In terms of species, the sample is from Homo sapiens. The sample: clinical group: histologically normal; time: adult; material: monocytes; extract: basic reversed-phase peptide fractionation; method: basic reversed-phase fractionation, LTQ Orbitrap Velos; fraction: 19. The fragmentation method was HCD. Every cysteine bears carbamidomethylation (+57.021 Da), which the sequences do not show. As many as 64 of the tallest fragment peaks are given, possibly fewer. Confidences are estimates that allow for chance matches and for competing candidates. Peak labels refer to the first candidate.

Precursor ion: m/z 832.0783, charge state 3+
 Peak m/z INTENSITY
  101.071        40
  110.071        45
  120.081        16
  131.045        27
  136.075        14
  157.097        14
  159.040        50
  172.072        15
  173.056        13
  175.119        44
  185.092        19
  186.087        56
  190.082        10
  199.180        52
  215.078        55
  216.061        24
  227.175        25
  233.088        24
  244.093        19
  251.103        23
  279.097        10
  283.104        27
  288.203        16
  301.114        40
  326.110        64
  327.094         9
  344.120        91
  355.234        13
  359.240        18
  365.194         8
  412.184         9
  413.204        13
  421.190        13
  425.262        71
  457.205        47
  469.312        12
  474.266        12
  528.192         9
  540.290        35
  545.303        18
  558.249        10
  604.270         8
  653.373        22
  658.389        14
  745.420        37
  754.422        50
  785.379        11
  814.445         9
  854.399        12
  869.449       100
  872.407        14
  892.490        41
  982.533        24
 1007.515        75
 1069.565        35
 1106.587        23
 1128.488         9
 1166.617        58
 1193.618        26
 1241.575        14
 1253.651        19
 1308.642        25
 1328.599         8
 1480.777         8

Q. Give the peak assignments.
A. 869.45 y(7) | 344.12 b(3) | 425.26 y(3) | 326.11 b(3)-H2O | 1166.62 y(10) | 186.09 GQ internal | 754.42 y(6) | 159.04 b(1) | 457.21 b(4) | 110.07 immonium H | 175.12 y(1) | 101.07 immonium Q | 1069.57 y(9) | 540.29 y(4) | 131.05 a(1) | 216.06 b(2) | 982.53 y(8) | 653.37 y(5) | 185.09 SP internal | 1253.65 y(11) | 288.20 y(2) | 120.08 immonium F | 157.10 SP-CO internal | 1241.58 b(11) | 421.19 IFC internal | 413.20 PSID internal | 558.25 FCLH internal | 1128.49 b(10) | 327.09 b(3)-NH3 | 1328.60 b(12) | 604.27 b(5) | 1480.78 y(14) | 365.19 LHGG internal

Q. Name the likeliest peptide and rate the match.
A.
- (+43.01)-DGQIFCLHGGLSPSIDTLDHIR, probability 0.99

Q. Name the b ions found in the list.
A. b1, b2, b3, b4, b5, b10, b11 and b12.

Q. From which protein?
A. Serine/threonine-protein phosphatase 2A catalytic subunit alpha isoform (PPP2CA, P67775), residues 160 to 181 (shared; other genes: 1).